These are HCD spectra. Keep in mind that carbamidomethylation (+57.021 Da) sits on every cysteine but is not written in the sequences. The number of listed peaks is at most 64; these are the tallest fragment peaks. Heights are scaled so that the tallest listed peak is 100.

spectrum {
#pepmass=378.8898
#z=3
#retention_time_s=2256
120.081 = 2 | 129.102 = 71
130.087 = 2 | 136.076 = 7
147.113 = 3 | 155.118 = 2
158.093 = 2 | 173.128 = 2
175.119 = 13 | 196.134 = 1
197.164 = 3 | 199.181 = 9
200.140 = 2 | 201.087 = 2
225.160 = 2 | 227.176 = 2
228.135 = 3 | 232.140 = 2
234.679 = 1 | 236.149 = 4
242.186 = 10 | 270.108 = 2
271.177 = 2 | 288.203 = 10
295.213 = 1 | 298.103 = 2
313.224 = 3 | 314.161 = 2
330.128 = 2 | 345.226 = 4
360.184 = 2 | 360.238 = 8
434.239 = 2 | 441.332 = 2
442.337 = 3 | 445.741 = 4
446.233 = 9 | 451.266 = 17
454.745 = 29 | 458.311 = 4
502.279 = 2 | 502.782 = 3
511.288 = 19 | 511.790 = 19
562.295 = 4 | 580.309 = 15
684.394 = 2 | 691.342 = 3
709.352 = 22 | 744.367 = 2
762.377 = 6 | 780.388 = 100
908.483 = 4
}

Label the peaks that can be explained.
imm(Y) 136.076; y1-NH3+ 158.093; y1+ 175.119; a2+ 199.181; int. KA 200.140; int. AQ(+0.98) 201.087; b2+ 227.176; int. LK 242.186; y2-NH3+ 271.177; y2+ 288.203; int. LKA 313.224; int. AQ(+0.98)E 330.128; y3-NH3+ 434.239; y7-H2O++ 445.741; y7-NH3++ 446.233; y3+ 451.266; y7++ 454.745; y8-H2O++ 502.279; y8++ 511.288; y8++ 13C 511.790; y4-H2O+ 562.295; y4+ 580.309; b6+ 684.394; y5-H2O+ 691.342; y5+ 709.352; y6-H2O+ 762.377; y6+ 780.388; y7+ 908.483

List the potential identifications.
LLKAQ(+0.98)EYIR, 99%

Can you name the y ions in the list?
y1, y2, y3, y4, y5, y6, y7 and y8.

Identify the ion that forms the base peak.
The peak at m/z 780.388 is assigned to y6+, which represents the last 6 residues (AQEYIR), charge 1+.

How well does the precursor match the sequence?
Calc. m/z 378.8888, error +2.7 ppm.